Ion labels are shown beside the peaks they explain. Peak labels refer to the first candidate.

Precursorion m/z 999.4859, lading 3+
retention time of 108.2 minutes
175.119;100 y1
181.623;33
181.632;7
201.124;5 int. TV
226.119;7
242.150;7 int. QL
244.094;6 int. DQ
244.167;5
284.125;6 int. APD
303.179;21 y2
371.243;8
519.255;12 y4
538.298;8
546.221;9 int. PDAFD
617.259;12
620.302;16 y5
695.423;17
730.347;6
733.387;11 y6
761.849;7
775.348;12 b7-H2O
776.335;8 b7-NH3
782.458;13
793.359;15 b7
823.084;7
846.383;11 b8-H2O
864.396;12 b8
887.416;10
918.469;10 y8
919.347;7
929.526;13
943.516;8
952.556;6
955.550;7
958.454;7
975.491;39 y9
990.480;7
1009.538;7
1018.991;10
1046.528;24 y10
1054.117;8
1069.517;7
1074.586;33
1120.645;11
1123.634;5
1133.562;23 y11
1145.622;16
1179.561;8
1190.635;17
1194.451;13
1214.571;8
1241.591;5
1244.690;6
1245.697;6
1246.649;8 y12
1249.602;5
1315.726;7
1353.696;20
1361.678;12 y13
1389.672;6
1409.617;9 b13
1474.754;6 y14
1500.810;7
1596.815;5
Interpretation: YM(ox)NPATVAPDAFDIIDLSAGGQLTTDQR
Chance of being right: 0.99
Competing matches: none in contention
Modified residues: oxidation on M2
Theoretical neutral mass: 2995.4233 Da
Mass error: +4.2 ppm
Explained intensity: 49%
Bonds covered: 15 of 27
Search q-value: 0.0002
Precursor neutral mass: 2995.436 Da

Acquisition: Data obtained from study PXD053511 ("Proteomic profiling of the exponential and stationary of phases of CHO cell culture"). The sample originates from Cricetulus griseus. Sample details: strain: CHO-K1GS (non-antibody producing); material: cell pellet; medium: CD FortiCHO with 4 mM L-glutamine; treatment: cycloheximide before harvest; dose: 100 µg/ml for 5 min; time: 96 h (exponential phase). The protease here was trypsin. Instrument: Orbitrap Eclipse (fragmentation by HCD).